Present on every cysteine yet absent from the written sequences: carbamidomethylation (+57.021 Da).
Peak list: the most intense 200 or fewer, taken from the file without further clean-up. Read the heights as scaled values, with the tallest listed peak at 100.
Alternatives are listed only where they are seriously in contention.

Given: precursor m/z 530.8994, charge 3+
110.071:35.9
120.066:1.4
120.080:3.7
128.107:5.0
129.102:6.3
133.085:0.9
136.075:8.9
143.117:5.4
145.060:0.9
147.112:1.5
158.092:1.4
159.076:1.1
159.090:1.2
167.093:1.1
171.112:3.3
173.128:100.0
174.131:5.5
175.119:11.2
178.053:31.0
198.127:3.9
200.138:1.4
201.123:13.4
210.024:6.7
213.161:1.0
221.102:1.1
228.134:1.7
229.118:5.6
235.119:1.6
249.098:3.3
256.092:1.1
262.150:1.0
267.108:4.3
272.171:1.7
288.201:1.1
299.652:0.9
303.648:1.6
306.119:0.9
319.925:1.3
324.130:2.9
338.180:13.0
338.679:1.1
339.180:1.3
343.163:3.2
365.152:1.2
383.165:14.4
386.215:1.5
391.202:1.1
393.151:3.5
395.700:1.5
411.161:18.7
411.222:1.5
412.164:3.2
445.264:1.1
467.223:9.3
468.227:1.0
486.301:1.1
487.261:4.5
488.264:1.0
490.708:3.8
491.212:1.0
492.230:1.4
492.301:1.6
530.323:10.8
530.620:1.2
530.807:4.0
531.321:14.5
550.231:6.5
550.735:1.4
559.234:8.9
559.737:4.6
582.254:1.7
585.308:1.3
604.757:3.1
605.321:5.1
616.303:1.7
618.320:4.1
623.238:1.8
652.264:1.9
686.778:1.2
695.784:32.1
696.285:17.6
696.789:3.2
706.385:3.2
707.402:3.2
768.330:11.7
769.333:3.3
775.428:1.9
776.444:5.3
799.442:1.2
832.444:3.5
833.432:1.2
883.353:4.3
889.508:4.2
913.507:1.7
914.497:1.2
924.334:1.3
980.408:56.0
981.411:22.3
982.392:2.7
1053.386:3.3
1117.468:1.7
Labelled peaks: y1 +R at 175.119; y2 +Y at 338.180; y3 +E at 467.223; y4 +D at 582.254; y5 +W at 768.330; y6 +D at 883.353; y7 +P at 980.408; y7 2+ at 490.708; y8 +H at 1117.468; y8 2+ at 559.234; y10 2+ +GE at 652.264; y11 2+ +S at 695.784; b2 +SI at 201.123; y1-NH3 at 158.092; y8-H2O 2+ at 550.231; y11-H2O 2+ at 686.778; a2 at 173.128; SG internal at 145.060; HP internal at 235.119; EH-H2O internal at 249.098; EH internal at 267.108; GEH-H2O internal at 306.119; GEH internal at 324.130; SGEH internal at 411.161; immonium H at 110.071; immonium Y at 136.075; immonium W at 159.090; a2 iso1 at 174.131; y2 iso1 at 339.180; SGEH internal iso1 at 412.164; y3 iso1 at 468.227; y7 2+ iso1 at 491.212; y8-H2O 2+ iso1 at 550.735; y8 2+ iso1 at 559.737; y11 2+ iso1 at 696.285; y11 2+ iso2 at 696.789; y5 iso1 at 769.333; y7 iso1 at 981.411
Potential peptides:
1. SISGEHPDWDEYR | 99%
Modifications: none; Molecular formula: C69H95N19O25; Monoisotopic mass: 1589.6746 Da; Precursor error: +1.1 ppm; Backbone bonds with an ion: 10 of 12; From protein: Pyridoxamine 5'-phosphate oxidase (RAM_00765, A0A9R0NQA3); Location: 110-122; Observed mass: 1589.676 Da; Order taken from the database: S1-I2, G4-E5

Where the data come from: Sample organism: Amycolatopsis mediterranei S699. Sample conditions: material: cells. For digestion, trypsin was used. The instrument was Q Exactive.